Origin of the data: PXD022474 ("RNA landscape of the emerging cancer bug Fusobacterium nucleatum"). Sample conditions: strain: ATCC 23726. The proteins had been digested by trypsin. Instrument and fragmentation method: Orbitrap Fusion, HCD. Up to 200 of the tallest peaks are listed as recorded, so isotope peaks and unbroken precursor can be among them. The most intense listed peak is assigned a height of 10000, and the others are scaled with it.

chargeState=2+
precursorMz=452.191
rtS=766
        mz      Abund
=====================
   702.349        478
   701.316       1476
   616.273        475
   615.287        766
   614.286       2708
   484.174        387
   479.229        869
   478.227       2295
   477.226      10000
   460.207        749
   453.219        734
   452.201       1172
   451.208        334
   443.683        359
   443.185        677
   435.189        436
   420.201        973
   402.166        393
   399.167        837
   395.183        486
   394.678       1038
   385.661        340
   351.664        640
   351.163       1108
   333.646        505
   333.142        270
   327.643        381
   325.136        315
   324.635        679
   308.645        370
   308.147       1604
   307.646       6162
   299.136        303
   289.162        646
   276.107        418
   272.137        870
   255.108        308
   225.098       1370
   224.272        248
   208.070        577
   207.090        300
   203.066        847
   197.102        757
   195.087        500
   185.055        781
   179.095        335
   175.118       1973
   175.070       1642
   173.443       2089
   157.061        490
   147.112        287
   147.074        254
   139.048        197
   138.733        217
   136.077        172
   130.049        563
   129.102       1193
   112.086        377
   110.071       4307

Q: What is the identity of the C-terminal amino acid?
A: R = arginine.

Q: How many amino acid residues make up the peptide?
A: 8 residues.

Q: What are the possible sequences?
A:
1) DSSHGMNR, 0.99

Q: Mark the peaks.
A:
175.12 y1
289.16 y2
420.20 y3
477.23 y4
614.29 y5
307.65 y5++
701.32 y6
351.16 y6++
394.68 y7++
203.07 b2
484.17 b5
272.14 y2-NH3
460.21 y4-NH3
299.14 y5-NH3++
185.06 b2-H2O
175.07 a2
443.19 p-H2O++
195.09 internal HG
197.10 internal SH-CO
207.09 internal SH-H2O
225.10 internal SH
110.07 imm H
112.09 imm R-NH3
308.15 y5++ 13C
308.65 y5++ 13C2
351.66 y6++ 13C
395.18 y7++ 13C
443.68 p-H2O++ 13C
478.23 y4 13C
479.23 y4 13C2
615.29 y5 13C